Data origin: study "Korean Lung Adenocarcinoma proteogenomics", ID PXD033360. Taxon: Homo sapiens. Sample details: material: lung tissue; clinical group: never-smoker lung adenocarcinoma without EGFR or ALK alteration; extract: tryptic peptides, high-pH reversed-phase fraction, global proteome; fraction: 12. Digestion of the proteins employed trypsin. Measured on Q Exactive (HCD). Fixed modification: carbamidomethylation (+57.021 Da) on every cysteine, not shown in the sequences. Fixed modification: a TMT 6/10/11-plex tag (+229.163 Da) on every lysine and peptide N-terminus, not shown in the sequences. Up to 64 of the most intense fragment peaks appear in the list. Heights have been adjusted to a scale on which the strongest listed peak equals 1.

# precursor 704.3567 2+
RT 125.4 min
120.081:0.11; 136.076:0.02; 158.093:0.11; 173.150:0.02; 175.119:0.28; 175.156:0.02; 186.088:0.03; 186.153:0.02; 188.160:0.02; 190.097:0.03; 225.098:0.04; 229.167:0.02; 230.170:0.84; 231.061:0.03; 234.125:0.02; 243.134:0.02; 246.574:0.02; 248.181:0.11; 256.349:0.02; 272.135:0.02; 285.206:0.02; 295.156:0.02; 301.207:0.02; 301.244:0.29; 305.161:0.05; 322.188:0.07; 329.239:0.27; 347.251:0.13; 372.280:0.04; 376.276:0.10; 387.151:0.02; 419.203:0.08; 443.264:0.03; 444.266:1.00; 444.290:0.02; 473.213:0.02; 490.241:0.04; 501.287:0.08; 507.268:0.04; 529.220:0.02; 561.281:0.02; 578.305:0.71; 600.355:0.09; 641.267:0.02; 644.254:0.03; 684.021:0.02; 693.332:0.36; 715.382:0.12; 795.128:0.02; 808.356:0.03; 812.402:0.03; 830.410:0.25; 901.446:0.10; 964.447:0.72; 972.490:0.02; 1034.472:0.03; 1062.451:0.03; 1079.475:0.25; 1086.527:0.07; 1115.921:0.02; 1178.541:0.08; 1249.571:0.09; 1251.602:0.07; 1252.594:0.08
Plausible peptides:
  VN[+0.9840]GVDDAANFR, probability 0.99
Elemental formula: C57[13C]4H95N16[15N]O21
Share of listed intensity explained: 83%
Cleavages seen: 10 of 10
From protein: Unconventional myosin-Ib (MYO1B, O43795)
Residues: 242-252
Species: Homo sapiens
Residues whose order the peaks leave open: none
Matched peaks: 175.119 is y1 | 322.188 is y2 | 507.268 is y4 | 578.305 is y5 | 693.332 is y6 | 808.356 is y7 | 964.447 is y9 | 1079.475 is y10 | 329.239 is b1 | 444.266 is b2 | 501.287 is b3 | 600.355 is b4 | 715.382 is b5 | 830.410 is b6 | 901.446 is b7 | 972.490 is b8 | 1086.527 is b9 | 158.093 is y1-NH3 | 305.161 is y2-NH3 | 419.203 is y3-NH3 | 490.241 is y4-NH3 | 561.281 is y5-NH3 | 1062.451 is y10-NH3 | 812.402 is b6-H2O | 301.244 is a1 | 186.088 is internal AN | 231.061 is internal DD | 387.151 is internal N[+0.9840]GVD | 120.081 is immonium F | 230.170 is cleaved tag